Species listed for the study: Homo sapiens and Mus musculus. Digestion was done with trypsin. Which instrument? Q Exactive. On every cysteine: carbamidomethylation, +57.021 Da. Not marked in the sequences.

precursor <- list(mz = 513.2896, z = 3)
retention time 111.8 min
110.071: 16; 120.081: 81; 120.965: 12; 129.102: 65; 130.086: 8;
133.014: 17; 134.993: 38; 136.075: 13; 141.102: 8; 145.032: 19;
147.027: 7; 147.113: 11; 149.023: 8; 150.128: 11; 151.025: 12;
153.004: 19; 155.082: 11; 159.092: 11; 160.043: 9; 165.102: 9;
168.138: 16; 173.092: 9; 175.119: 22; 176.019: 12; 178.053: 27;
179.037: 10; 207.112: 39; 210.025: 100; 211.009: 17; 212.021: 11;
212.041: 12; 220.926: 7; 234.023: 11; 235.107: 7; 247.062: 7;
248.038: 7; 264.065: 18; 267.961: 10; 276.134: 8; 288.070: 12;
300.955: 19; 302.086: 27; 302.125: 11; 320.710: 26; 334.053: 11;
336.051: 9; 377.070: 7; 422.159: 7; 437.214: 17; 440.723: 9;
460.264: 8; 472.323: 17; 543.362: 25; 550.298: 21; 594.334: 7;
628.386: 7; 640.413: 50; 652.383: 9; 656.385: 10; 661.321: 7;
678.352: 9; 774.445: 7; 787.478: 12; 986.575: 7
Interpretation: SFKEMKFPAAILR (0.99)
Modifications: none | Chemical formula: C72H116N18O17S | Precursor error: -1.1 ppm | Matched intensity: 27% | Bond coverage: 6 of 12 | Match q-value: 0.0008 | Precursor neutral mass: 1536.847 Da | Residues whose order the peaks leave open: S1-F2, K3-K6, A10-L12
Fragment matches:
imm F	120.081
y6+	640.413
a2+	207.112
y6++	320.710
y5+	543.362
y1+	175.119
y4+	472.323
y7+	787.478
b7-H2O++	440.723
y11++	652.383
b2+	235.107